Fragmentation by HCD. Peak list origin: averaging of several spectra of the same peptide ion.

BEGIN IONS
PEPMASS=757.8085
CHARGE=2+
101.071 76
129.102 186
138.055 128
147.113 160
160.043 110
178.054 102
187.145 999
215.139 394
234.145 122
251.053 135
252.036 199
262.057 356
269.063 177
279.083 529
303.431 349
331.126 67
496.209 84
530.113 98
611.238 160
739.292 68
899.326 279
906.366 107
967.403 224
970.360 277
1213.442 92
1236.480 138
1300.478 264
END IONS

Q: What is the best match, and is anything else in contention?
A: TLSDQAC[Carbamidomethyl]QDM[Oxidation]DSK
Estimated confidence: 99%
Other contenders: none

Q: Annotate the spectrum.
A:
101.071: immonium Q
129.102: y1-H2O
147.113: y1
187.145: a2
215.139: b2
234.145: y2
331.126: int SDQ
496.209: y4
611.238: y5
739.292: y6
899.326: y7
906.366: y8-CH4SO
970.360: y8
1213.442: y10
1236.480: y11-CH4SO
1300.478: y11

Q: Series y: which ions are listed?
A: y1, y2, y4, y5, y6, y7, y8, y10 and y11.